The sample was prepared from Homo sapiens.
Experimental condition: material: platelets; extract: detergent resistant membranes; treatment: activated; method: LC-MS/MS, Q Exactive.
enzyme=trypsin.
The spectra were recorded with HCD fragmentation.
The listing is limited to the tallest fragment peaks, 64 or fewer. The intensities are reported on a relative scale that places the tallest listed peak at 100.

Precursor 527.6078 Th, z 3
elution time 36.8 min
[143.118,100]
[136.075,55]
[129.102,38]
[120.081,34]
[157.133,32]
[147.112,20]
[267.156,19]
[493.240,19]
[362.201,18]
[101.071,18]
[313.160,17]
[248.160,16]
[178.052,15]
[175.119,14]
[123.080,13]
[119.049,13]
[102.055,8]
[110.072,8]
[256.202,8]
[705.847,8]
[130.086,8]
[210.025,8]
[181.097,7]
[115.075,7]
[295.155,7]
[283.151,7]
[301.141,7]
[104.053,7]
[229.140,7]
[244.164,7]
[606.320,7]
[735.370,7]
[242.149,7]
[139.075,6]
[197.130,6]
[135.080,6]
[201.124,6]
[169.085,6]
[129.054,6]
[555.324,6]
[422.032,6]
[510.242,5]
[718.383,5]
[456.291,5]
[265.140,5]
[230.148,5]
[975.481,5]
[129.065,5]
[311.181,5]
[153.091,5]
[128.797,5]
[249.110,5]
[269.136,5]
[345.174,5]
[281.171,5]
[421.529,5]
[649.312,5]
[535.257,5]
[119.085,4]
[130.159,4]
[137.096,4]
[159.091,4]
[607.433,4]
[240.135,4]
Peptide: [+43.0058]-LLREYQELMNTK - 99%
Explained intensity: 35% | Source protein: Keratin, type II cytoskeletal 5 (KRT5, P13647) | Protein's organism: Homo sapiens | Neutral mass: 1579.802 Da
Peak labels: 147.112 (y_1 +K); 248.160 (y_2 +T); 362.201 (y_3 +N); 493.240 (y_4 +M); 606.320 (y_5 +L); 735.370 (y_6 +E); 555.324 (b_4); 718.383 (b_5 +Y); 975.481 (b_7 +QE); 130.086 (y_1-17); 230.148 (y_2-18); 345.174 (y_3-17); 295.155 (y_5-17^2); 129.102 (a_1); 101.071 (imm Q); 102.055 (imm E); 104.053 (imm M); 136.075 (imm Y)